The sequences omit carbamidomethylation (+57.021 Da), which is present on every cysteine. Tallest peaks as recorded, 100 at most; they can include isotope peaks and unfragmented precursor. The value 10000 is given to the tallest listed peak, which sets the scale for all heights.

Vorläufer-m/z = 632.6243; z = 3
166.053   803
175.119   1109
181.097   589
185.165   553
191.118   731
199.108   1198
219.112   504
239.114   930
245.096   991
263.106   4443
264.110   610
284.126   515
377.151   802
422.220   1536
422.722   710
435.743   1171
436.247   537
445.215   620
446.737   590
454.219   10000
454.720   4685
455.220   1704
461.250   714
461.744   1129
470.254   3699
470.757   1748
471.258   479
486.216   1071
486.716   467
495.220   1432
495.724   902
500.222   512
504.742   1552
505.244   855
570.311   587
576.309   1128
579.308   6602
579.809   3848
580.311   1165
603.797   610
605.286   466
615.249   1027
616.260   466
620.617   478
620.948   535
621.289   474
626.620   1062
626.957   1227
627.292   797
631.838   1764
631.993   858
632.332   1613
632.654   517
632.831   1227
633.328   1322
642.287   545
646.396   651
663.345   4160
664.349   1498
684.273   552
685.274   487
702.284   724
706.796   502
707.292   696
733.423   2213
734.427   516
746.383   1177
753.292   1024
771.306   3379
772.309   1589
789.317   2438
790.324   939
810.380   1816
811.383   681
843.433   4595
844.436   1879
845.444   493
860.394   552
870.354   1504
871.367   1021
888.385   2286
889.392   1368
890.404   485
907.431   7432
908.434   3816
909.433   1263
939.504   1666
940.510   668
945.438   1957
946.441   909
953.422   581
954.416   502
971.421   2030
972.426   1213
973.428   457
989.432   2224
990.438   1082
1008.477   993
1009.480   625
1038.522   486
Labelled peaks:
y(1)	175.119
int(TP-H2O)	181.097
int(TP)	199.108
b(2)	239.114
int(PM[Oxidation])	245.096
y(8)-CH4SO 2+	422.220
y(8)-CH4SO 2+ isotope	422.722
y(8)-H2O 2+	445.215
y(8) 2+	454.219
y(8) 2+ isotope	454.720
y(8) 2+ 2nd isotope	455.220
b(9)-H2O 2+	486.216
b(9)-H2O 2+ isotope	486.716
b(9) 2+	495.220
b(9) 2+ isotope	495.724
b(4)	500.222
y(9) 2+	504.742
y(9) 2+ isotope	505.244
y(5)	576.309
b(5)	615.249
precursor-H2O 3+	626.620
precursor-H2O 3+ isotope	626.957
precursor-H2O 3+ 2nd isotope	627.292
y(6)	663.345
y(6) isotope	664.349
b(6)-H2O	684.273
b(6)-H2O isotope	685.274
b(6)	702.284
y(7)-CH4SO	746.383
b(7)-H2O	771.306
b(7)-H2O isotope	772.309
b(7)	789.317
b(7) isotope	790.324
y(7)	810.380
y(7) isotope	811.383
y(8)-CH4SO	843.433
y(8)-CH4SO isotope	844.436
y(8)-CH4SO 2nd isotope	845.444
a(8)	860.394
b(8)	888.385
b(8) isotope	889.392
y(8)	907.431
y(8) isotope	908.434
y(8) 2nd isotope	909.433
b(9)-H2O	971.421
b(9)-H2O isotope	972.426
b(9)-H2O 2nd isotope	973.428
b(9)	989.432
b(9) isotope	990.438
y(9)	1008.477
y(9) isotope	1009.480
Possible sequences: {"HTFNDSSVTPM[Oxidation]SSSQVR": "99%"}
Mods: oxidation on M11
Chemical formula: C77H122N24O30S
Calculated monoisotopic mass: 1894.8479 Da
Backbone bonds with an ion: 11 of 16
Species: Homo sapiens
Measured neutral mass: 1894.851 Da
Order not shown by the fragments: H1-T2, F3-N4, S13-V16

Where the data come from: This one is from Homo sapiens. Protein amino groups acetylated, ubiquitin removed by USP2 catalytic core, freed lysine amines chemically tagged; ubiquitinated peptides isolated by COFRADIC fractionation; LC-MS/MS on Q Exactive. Sample conditions: run type: fraction series; strain: Jurkat; material: cell lysate; extract: ubiquitinated peptides (COFRADIC enrichment); method: Q Exactive. Fragment ions were generated by HCD.